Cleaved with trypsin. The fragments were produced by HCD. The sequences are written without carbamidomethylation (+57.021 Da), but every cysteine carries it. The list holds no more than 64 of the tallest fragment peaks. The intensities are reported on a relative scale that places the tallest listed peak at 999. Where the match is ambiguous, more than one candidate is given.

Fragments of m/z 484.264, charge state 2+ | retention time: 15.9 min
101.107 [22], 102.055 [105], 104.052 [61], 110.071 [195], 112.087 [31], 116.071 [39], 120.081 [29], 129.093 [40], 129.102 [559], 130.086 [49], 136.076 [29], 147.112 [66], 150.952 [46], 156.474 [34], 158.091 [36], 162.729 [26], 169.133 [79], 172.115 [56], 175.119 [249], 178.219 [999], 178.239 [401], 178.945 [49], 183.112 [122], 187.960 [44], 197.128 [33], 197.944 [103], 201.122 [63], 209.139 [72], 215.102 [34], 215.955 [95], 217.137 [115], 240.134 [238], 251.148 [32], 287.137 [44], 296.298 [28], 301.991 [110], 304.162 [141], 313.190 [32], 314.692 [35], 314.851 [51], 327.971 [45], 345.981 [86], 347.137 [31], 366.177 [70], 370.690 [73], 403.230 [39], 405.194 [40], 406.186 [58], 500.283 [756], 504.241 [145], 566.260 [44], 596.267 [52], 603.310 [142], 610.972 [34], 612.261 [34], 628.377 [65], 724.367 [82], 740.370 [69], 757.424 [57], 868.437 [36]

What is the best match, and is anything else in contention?
[-17.0265]-QVEKPVER - firm

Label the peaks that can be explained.
y4	500.283
y1	175.119
y2	304.162
a2	183.112
imm(E)	102.055
y5	628.377
y6	757.424
y2-NH3	287.137
y3	403.230
y1-NH3	158.091
y5²⁺	314.692
imm(R-NH3)	112.087
imm(K)	101.107